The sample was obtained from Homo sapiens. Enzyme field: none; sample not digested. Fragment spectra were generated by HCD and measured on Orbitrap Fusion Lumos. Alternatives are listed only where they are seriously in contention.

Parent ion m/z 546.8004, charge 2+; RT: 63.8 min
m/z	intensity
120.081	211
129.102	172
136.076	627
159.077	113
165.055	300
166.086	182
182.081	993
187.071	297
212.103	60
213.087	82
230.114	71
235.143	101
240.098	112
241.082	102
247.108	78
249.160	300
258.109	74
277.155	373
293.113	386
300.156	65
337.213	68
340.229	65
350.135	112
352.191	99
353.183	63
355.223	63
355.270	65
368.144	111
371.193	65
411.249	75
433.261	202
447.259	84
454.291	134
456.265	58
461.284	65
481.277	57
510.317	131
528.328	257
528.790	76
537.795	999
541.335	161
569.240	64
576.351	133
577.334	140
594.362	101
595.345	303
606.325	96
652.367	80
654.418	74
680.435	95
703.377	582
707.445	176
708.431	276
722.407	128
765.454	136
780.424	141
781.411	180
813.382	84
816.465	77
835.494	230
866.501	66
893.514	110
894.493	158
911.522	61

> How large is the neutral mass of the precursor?
Applying (m/z − 1.00728) × 2 yields 1091.586 Da.

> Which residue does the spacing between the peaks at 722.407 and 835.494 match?
The spacing comes out at 113.087. That corresponds to leucine or isoleucine (L/I), residue mass 113.084.

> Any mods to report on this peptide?
No.

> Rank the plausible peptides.
QELKLIGEY (secure, 99%)

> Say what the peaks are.
537.795 is precursor-H2O++, 182.081 is y1, 136.076 is imm. Y, 293.113 is y2-H2O, 595.345 is b5-NH3, 187.071 is int GE, 708.431 is b6-NH3, 835.494 is y7, 707.445 is b6-H2O, 894.493 is b8-NH3, 765.454 is b7-NH3, 722.407 is y6, 159.077 is int GE-CO, 240.098 is b2-H2O, 350.135 is y3-H2O, 368.144 is y3, 893.514 is b8-H2O, 241.082 is b2-NH3, 594.362 is b5-H2O, 447.259 is b8-H2O++, 258.109 is b2, 230.114 is a2, 355.270 is int LKL, 371.193 is b3, 300.156 is int IGE, 353.183 is b3-H2O, 911.522 is b8, 456.265 is b8++, 481.277 is b4-H2O